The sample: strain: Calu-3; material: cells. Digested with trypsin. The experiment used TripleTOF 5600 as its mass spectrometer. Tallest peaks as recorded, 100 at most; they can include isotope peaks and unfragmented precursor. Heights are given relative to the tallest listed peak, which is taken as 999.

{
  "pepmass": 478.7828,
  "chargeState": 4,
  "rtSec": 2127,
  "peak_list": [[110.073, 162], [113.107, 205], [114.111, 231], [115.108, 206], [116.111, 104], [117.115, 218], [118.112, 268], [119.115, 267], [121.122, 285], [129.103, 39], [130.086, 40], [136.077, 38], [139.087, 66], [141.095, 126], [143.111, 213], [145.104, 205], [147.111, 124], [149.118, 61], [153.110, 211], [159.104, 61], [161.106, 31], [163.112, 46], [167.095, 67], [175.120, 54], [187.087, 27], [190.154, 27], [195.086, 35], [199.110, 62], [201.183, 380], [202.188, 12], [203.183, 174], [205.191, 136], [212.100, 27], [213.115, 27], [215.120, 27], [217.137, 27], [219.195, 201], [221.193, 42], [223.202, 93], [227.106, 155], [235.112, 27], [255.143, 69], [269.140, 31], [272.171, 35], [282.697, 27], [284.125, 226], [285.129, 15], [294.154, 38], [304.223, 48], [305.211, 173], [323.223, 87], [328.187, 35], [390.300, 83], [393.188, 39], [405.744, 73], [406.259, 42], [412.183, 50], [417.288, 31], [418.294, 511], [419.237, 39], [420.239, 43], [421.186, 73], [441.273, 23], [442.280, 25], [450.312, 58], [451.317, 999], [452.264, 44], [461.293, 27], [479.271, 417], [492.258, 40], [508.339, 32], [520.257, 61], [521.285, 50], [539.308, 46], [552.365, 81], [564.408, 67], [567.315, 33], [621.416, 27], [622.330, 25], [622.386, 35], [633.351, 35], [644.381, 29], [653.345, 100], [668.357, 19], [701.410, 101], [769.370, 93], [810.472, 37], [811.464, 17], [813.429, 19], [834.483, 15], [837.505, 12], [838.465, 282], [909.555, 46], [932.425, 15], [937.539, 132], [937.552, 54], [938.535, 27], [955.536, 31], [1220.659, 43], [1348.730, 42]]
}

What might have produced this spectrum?
[iTRAQ8plex]-LPEGHVPEGAGLK[iTRAQ8plex] (probable)

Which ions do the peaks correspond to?
451.317 (y1), 418.294 (b1), 121.122 (reporter), 838.465 (b5), 118.112 (reporter), 119.115 (reporter), 114.111 (reporter), 284.125 (internal-PEG), 117.115 (reporter), 115.108 (reporter), 113.107 (reporter), 305.211 (tag ion), 110.073 (imm. H), 937.539 (b6), 116.111 (reporter), 701.410 (b4), 390.300 (a1), 564.408 (y2), 412.183 (internal-PEGAG), 1220.659 (b9), 1348.730 (b11), 294.154 (internal-GHV), 810.472 (a5), 644.381 (b3), 938.535 (b6 iso1), 621.416 (y3), 285.129 (internal-PEG iso1)

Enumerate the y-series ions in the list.
y1, y2 and y3.

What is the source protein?
Protein AHNAK2 (AHNAK2, Q8IVF2), residues 2056 to 2068.

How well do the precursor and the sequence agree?
The theoretical value, m/z 478.7833, yields a relative error of -1.0 ppm.